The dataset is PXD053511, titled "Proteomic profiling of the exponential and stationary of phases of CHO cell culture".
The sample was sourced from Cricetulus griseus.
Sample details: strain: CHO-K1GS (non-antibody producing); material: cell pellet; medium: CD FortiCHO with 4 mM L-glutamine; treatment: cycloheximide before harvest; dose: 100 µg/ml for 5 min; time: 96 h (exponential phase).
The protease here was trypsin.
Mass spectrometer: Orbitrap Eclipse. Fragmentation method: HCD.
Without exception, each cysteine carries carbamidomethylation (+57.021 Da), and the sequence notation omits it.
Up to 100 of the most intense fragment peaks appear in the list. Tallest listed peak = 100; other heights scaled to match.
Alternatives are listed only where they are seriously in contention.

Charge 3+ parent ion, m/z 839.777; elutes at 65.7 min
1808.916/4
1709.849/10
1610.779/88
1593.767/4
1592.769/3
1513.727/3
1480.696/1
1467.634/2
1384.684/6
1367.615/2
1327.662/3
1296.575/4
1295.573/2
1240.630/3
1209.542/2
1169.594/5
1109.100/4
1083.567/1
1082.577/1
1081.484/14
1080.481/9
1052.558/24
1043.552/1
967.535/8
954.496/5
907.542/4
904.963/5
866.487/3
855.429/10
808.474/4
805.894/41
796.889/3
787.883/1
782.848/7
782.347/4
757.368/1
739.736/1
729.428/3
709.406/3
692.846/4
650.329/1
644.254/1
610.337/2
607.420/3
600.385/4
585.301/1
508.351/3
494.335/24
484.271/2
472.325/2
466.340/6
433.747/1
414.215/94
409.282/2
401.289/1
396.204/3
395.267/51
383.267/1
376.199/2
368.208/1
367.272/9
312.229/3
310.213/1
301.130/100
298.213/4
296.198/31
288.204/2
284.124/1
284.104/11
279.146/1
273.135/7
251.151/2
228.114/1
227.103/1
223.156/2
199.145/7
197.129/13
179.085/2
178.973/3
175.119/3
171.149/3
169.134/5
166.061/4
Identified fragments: 175.119 = y1 | 288.204 = y2 | 401.289 = y3 | 472.325 = y4 | 600.385 = y5 | 729.428 = y6 | 866.487 = y7 | 433.747 = y7++ | 967.535 = y8 | 484.271 = y8++ | 1169.594 = y10 | 585.301 = y10++ | 1240.630 = y11 | 1327.662 = y12 | 1384.684 = y13 | 692.846 = y13++ | 1513.727 = y14 | 757.368 = y14++ | 1610.779 = y15 | 805.894 = y15++ | 1709.849 = y16 | 855.429 = y16++ | 1808.916 = y17 | 904.963 = y17++ | 954.496 = y18++ | 1052.558 = y20++ | 1109.100 = y21++ | 739.736 = y21+++ | 301.130 = b2 | 414.215 = b3 | 610.337 = b5 | 709.406 = b6 | 808.474 = b7 | 907.542 = b8 | 1592.769 = y15-H2O | 1593.767 = y15-NH3 | 796.889 = y15-H2O++ | 1043.552 = y20-H2O++ | 396.204 = b3-H2O | 273.135 = a2 | 169.134 = PV-CO internal | 197.129 = PV internal | 223.156 = HI-CO internal | 227.103 = PE internal | 251.151 = HI internal | 284.124 = PEG internal | 296.198 = PVV internal | 298.213 = VVV internal | 310.213 = IPV internal | 395.267 = PVVV internal | 409.282 = IPVV internal | 494.335 = PVVVV internal
Best match: YHIPVVVVPEGSASDTHEQAILR (99%)
PTMs: none
Molecular formula: C112H177N31O35
Bond coverage: 19 of 22
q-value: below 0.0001
Further peaks fit a co-eluting peptide: VVLASQPDLECGFSR (2+, m/z 839.42): 199.145 = b2 | 312.229 = b3 | 383.267 = b4 | 1080.481 = y9 | 1295.573 = y11